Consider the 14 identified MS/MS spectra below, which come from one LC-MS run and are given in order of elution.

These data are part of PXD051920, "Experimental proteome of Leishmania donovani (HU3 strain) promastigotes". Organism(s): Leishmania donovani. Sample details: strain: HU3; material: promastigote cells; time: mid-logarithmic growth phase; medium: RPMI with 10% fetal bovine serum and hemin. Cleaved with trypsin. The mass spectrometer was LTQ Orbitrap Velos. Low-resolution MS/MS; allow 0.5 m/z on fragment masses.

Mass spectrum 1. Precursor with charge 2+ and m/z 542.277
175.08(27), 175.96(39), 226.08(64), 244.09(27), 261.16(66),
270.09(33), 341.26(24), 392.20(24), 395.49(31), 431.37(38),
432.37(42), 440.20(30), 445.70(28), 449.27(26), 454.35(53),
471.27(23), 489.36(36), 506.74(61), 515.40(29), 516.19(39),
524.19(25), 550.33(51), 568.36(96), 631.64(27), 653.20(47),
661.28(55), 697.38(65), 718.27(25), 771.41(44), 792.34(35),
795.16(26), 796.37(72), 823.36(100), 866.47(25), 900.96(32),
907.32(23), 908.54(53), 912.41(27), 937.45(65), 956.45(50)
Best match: ASEVEHGINK (99%)
Calculated mass: 1082.5356 Da
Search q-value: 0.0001
Order taken from the database: S2-E3, G7-I8
Peak identities: 244.09 [y2-NH3], 261.16 [y2], 270.09 [b3-H2O], 431.37 [y4], 506.74 [y9²⁺], 516.19 [b5], 568.36 [y5], 653.20 [b6], 697.38 [y6], 796.37 [y7], 823.36 [b8], 937.45 [b9]

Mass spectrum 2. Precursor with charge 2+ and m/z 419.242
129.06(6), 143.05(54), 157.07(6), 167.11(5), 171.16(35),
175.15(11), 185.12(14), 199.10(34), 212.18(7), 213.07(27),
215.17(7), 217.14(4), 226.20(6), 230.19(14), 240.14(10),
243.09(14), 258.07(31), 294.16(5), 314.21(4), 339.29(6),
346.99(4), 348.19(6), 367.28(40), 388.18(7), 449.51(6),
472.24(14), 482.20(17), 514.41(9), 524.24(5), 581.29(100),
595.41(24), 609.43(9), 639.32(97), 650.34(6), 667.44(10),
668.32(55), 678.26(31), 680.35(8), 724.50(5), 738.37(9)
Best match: VVDIYTK (85%); else anything else (15%)
Calculated mass: 836.4644 Da
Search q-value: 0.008
Order taken from the database: I4-K7
Peak identities: 129.06 [y1-H2O], 171.16 [a2], 199.10 [b2], 230.19 [y2-H2O], 314.21 [b3], 524.24 [y4], 639.32 [y5], 738.37 [y6]

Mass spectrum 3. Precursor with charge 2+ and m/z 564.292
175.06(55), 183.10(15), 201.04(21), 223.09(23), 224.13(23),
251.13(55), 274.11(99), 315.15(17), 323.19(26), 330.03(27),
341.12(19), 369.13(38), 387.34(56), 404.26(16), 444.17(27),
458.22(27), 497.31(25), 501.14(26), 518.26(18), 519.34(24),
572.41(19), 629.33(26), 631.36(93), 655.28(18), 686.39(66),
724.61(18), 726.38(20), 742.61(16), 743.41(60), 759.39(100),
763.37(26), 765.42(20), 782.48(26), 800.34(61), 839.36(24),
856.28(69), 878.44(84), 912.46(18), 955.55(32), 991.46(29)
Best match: DGPVQLDNAAK (98%)
Calculated mass: 1126.5619 Da
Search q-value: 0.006
Order taken from the database: D1-G2, P3-V4, D7-N8, A9-K11
Peak identities: 201.04 [y2-NH3], 341.12 [a4], 369.13 [b4], 497.31 [b5], 518.26 [y5], 631.36 [y6], 759.39 [y7], 839.36 [b8], 955.55 [y9]

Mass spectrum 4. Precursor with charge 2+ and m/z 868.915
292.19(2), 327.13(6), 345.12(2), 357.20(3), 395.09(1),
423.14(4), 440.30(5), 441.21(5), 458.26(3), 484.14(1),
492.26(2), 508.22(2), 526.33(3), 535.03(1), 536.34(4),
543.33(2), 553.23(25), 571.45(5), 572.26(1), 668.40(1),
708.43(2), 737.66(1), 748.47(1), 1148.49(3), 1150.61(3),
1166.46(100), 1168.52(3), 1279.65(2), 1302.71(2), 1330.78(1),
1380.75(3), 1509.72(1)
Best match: LNETIPNSC[Carbamidomethyl]STTNTGK (90%)
Calculated mass: 1735.8047 Da
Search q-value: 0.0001
Protein: Hypothetical_protein_conserved (CGC20_38965, A0A3Q8IB96)
Location: 31-46
Taxon: Leishmania donovani
Order taken from the database: L1-N2, N7-C9, S10-K16
Peak identities: 357.20 [b3], 440.30 [b4-H2O], 441.21 [b4-NH3], 458.26 [b4], 526.33 [y10-H2O²⁺], 543.33 [a5], 553.23 [b5-H2O], 571.45 [b5], 572.26 [b5 iso1], 668.40 [b6], 708.43 [y7], 1148.49 [y11-H2O], 1166.46 [y11], 1279.65 [y12], 1380.75 [y13], 1509.72 [y14]

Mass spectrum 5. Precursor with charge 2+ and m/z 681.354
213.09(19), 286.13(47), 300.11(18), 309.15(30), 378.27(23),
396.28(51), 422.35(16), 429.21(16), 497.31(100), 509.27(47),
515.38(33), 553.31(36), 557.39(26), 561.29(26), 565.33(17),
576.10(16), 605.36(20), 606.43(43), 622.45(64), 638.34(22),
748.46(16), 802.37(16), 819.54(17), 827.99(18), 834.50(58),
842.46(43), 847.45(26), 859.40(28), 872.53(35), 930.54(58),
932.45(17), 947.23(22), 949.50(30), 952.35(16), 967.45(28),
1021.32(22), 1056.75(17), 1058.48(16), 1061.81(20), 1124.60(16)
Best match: LVLSDGVYHAC[Carbamidomethyl]K (90%)
Calculated mass: 1360.6809 Da
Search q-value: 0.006
Order taken from the database: L1-V2, L3-S4, G6-Y8, A10-K12
Peak identities: 213.09 [b2], 378.27 [y3], 497.31 [y4-H2O], 515.38 [y4], 557.39 [a6], 819.54 [a8], 834.50 [y7], 847.45 [b8], 932.45 [y8-NH3], 949.50 [y8]

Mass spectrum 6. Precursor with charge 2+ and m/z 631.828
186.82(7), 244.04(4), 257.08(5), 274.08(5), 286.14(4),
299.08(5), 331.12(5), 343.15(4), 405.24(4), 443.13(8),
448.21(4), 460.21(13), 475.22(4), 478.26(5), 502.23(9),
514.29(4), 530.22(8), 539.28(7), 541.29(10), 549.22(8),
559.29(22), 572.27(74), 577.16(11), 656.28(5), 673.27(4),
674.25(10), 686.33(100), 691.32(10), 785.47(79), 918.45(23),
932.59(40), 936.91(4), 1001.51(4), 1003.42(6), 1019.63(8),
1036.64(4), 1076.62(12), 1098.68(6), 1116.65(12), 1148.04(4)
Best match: GEGSFVNPNTIK (99%)
Calculated mass: 1261.6303 Da
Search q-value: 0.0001
Protein: Dihydrolipoyl dehydrogenase (CGC20_35035, A0A3Q8ITM5)
Location: 122-133
Taxon: Leishmania donovani
Order taken from the database: G1-E2, N9-T10
Peak identities: 244.04 [b3], 331.12 [b4], 343.15 [y3-H2O], 460.21 [b5-H2O], 475.22 [y4], 478.26 [b5], 549.22 [a6], 559.29 [b6-H2O], 572.27 [y5], 577.16 [b6], 673.27 [b7-H2O], 674.25 [b7-NH3], 686.33 [y6], 691.32 [b7], 785.47 [y7], 932.59 [y8], 1001.51 [y9-H2O], 1003.42 [b10], 1019.63 [y9], 1076.62 [y10], 1098.68 [b11-H2O], 1116.65 [b11]

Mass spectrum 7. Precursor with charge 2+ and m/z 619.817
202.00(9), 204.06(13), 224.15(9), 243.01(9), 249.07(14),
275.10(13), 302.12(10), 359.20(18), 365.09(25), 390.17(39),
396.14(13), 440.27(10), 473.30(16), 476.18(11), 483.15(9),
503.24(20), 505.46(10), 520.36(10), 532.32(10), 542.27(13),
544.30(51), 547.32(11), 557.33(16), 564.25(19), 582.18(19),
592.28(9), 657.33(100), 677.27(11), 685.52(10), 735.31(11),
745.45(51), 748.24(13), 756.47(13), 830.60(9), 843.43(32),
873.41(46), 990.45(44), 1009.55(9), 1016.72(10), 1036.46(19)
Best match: TM[Oxidation]M[Oxidation]SVLANALR (99%)
Calculated mass: 1237.6159 Da
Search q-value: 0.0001
Protein: 40S ribosomal protein S15A, putative (CGC20_25145, E9BAV6)
Location: 2-12
Taxon: Leishmania donovani
Order taken from the database: T1-M2, A9-R11
Peak identities: 249.07 [b2], 359.20 [y3], 396.14 [b3], 473.30 [y4], 483.15 [b4], 544.30 [y5], 564.25 [b5-H2O], 582.18 [b5], 657.33 [y6], 677.27 [b6-H2O], 748.24 [b7-H2O], 756.47 [y7], 843.43 [y8], 990.45 [y9], 1036.46 [a10]

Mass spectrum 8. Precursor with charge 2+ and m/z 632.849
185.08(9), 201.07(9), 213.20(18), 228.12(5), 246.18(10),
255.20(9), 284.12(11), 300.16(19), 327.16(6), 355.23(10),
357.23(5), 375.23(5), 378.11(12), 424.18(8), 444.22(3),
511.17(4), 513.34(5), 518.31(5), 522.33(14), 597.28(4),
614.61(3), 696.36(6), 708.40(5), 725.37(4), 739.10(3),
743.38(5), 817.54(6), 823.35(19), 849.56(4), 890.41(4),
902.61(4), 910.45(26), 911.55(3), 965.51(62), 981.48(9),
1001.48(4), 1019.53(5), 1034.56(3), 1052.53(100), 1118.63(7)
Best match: LVAASDSVFEVK (99%)
Calculated mass: 1263.6711 Da
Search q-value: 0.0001
Protein: Alanine--tRNA ligase (CGC20_16100, A0A3Q8ICG8)
Location: 546-557
Taxon: Leishmania donovani
Order taken from the database: L1-V2, S7-V8
Peak identities: 185.08 [a2], 213.20 [b2], 228.12 [y2-H2O], 246.18 [y2], 284.12 [b3], 327.16 [a4], 355.23 [b4], 357.23 [y3-H2O], 375.23 [y3], 424.18 [b5-H2O], 522.33 [y4], 708.40 [y6], 725.37 [b8-H2O], 743.38 [b8], 823.35 [y7], 890.41 [b9], 910.45 [y8], 911.55 [y8 iso1], 981.48 [y9], 1001.48 [b10-H2O], 1019.53 [b10], 1034.56 [y10-H2O], 1052.53 [y10], 1118.63 [b11]

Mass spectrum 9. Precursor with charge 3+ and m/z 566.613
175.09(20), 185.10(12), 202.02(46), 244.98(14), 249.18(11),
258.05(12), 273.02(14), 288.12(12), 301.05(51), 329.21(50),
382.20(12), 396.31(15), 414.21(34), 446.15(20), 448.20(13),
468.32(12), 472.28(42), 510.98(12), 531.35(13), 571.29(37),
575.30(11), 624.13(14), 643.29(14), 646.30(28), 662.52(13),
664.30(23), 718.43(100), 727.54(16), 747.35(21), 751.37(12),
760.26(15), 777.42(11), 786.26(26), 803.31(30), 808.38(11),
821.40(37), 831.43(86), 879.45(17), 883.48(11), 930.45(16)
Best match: DEENALTHAAAEASIR (90%)
Calculated mass: 1696.8016 Da
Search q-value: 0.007
Order taken from the database: D1-E2, E3-A10
Peak identities: 175.09 [y1], 244.98 [b2], 288.12 [y2], 446.15 [y4], 575.30 [y5], 646.30 [y6], 662.52 [b13²⁺], 727.54 [y14²⁺]

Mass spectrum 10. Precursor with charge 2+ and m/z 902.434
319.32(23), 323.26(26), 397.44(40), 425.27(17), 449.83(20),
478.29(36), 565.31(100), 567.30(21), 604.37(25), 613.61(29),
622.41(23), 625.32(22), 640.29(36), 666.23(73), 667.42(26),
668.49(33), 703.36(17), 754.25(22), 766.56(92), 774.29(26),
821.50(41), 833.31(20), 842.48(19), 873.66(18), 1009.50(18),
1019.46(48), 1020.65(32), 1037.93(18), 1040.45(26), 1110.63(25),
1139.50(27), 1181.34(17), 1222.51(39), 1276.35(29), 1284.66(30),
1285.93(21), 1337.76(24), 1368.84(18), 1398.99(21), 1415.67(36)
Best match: FLQMSSEDVTTPAYSK (90%)
Calculated mass: 1802.8397 Da
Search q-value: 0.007
Order taken from the database: F1-Q3, E7-T11, P12-A13, Y14-K16
Peak identities: 397.44 [y3], 565.31 [y5], 1009.50 [a9], 1019.46 [b9-H2O], 1020.65 [b9-H2O iso1], 1110.63 [y10], 1284.66 [y12], 1415.67 [y13]

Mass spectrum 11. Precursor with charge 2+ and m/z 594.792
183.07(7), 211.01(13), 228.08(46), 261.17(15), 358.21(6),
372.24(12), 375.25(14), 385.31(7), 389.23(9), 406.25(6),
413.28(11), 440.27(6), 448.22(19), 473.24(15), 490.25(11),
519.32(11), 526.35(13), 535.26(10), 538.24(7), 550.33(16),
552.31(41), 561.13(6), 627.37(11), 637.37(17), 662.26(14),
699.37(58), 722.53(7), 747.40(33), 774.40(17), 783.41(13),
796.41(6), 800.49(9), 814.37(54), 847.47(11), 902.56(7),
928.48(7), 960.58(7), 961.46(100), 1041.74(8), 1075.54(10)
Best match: LNFDFYQNK (99%)
Calculated mass: 1187.5611 Da
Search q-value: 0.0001
Order taken from the database: N8-K9
Peak identities: 211.01 [b2-NH3], 228.08 [b2], 261.17 [y2], 358.21 [b3-NH3], 372.24 [y3-NH3], 375.25 [b3], 389.23 [y3], 473.24 [b4-NH3], 490.25 [b4], 535.26 [y4-NH3], 538.24 [y8²⁺], 552.31 [y4], 637.37 [b5], 699.37 [y5], 783.41 [b6-NH3], 796.41 [y6-H2O], 800.49 [b6], 814.37 [y6], 928.48 [b7], 961.46 [y7], 1075.54 [y8]

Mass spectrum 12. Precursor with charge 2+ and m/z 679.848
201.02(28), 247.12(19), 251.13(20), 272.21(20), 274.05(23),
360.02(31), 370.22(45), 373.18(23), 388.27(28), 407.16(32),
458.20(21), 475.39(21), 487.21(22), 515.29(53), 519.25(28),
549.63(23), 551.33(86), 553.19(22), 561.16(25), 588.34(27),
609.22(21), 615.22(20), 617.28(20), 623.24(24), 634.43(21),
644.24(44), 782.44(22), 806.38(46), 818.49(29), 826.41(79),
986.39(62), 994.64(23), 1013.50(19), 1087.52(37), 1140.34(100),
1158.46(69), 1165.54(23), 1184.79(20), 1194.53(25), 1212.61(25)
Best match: SIATC[Carbamidomethyl]FGAYQLK (99%)
Calculated mass: 1357.6700 Da
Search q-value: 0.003
Order taken from the database: S1-I2, F6-A8, Q10-L11
Peak identities: 201.02 [b2], 272.21 [b3], 370.22 [y3-H2O], 373.18 [b4], 388.27 [y3], 515.29 [b5-H2O], 551.33 [y4], 826.41 [y7], 986.39 [y8], 1087.52 [y9], 1158.46 [y10], 1194.53 [b11-H2O], 1212.61 [b11]

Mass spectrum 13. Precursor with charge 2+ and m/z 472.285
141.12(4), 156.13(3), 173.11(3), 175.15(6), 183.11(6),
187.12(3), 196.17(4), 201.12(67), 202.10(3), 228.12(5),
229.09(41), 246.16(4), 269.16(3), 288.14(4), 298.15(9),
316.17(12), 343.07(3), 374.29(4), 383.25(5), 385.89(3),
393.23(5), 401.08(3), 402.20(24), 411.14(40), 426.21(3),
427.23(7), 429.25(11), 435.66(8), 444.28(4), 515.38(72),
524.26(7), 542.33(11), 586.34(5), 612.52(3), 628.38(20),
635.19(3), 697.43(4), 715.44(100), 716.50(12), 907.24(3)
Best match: DISIINLR (99%)
Calculated mass: 942.5498 Da
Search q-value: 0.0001
Protein: Eukaryotic translation initiation factor eIF2A family protein (CGC20_37435, A0A3S7WUM3)
Location: 255-262
Taxon: Leishmania donovani
Order taken from the database: D1-I2, N6-L7
Peak identities: 175.15 [y1], 201.12 [a2], 229.09 [b2], 298.15 [b3-H2O], 316.17 [b3], 402.20 [y3], 411.14 [b4-H2O], 429.25 [b4], 515.38 [y4], 524.26 [b5-H2O], 542.33 [b5], 628.38 [y5], 697.43 [y6-H2O], 715.44 [y6], 716.50 [y6 iso1]

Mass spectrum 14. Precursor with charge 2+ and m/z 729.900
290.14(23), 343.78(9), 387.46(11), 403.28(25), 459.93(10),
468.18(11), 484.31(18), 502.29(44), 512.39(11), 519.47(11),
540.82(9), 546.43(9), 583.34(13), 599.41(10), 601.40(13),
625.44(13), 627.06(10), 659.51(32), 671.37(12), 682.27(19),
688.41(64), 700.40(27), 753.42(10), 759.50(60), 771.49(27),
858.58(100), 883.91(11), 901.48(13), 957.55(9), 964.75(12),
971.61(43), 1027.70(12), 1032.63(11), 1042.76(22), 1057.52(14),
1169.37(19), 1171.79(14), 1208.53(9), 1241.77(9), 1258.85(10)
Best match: VSTEALVAWVLDR (90%)
Calculated mass: 1457.7878 Da
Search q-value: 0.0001
Order taken from the database: V1-T3, D12-R13
Peak identities: 290.14 [y2], 403.28 [y3], 484.31 [y4-H2O], 502.29 [y4], 583.34 [b6-H2O], 601.40 [b6], 671.37 [y5-NH3 or y12-H2O²⁺], 688.41 [y5], 700.40 [b7], 753.42 [b8-H2O], 759.50 [y6], 771.49 [b8], 858.58 [y7], 957.55 [b9], 971.61 [y8], 1042.76 [y9], 1171.79 [y10]